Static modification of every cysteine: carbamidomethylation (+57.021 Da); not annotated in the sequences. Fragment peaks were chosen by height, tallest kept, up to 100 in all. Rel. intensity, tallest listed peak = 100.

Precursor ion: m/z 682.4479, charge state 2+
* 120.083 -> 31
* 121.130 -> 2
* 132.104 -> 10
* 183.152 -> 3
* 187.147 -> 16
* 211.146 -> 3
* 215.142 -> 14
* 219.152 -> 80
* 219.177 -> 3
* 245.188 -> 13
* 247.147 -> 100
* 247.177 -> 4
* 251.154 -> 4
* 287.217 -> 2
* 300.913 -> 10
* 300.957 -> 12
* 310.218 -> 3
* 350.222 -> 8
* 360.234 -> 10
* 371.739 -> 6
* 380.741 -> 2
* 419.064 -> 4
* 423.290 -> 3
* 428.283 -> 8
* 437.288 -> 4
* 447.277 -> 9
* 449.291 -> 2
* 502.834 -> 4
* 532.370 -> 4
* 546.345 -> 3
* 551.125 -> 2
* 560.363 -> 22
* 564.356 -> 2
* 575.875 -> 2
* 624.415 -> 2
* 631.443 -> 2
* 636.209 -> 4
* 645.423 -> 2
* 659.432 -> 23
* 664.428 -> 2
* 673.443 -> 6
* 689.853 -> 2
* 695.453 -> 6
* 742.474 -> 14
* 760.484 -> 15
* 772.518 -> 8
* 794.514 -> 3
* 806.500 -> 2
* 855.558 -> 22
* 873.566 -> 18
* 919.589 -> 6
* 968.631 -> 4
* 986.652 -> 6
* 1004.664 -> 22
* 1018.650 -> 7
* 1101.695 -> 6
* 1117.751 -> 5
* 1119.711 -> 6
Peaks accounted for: 120.083 (immonium F); 132.104 (y(1)); 183.152 (int(LP-CO)); 187.147 (int(TL-CO)); 211.146 (int(LP)); 215.142 (int(TL)); 219.152 (a(2)); 245.188 (y(2)); 247.147 (b(2)); 251.154 (int(HL)); 310.218 (int(VLP)); 350.222 (int(IVH)); 360.234 (b(3)); 447.277 (int(PIVH)); 449.291 (int(VHLV)); 502.834 (y(9)²⁺); 560.363 (b(10)²⁺); 659.432 (int(PIVHLV)); 673.443 (p-H2O²⁺); 695.453 (y(6)); 794.514 (y(7)); 806.500 (b(7)); 919.589 (b(8)); 986.652 (y(9)-H2O); 1004.664 (y(9)); 1018.650 (b(9)); 1101.695 (b(10)-H2O); 1117.751 (y(10)); 1119.711 (b(10))
Top hit: FVLPIVHLVTLI, secure, 99%
Chemical formula: C69H114N14O14
Monoisotopic mass: 1362.8639 Da
Error: +12.7 ppm
Matched intensity: 72%
Backbone bonds with an ion: 9 of 11
Measured neutral mass: 1362.881 Da
Cleavage: one end was not made by the enzyme
Residues whose order the peaks leave open: F1-V2, P4-I5

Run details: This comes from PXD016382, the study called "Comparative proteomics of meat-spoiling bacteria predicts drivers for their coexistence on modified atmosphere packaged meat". Recorded for this sample: material: bacterial cells; medium: meat simulation medium; time: exponential growth phase. Proteolysis: trypsin. Setup: Q Exactive HF-X, HCD.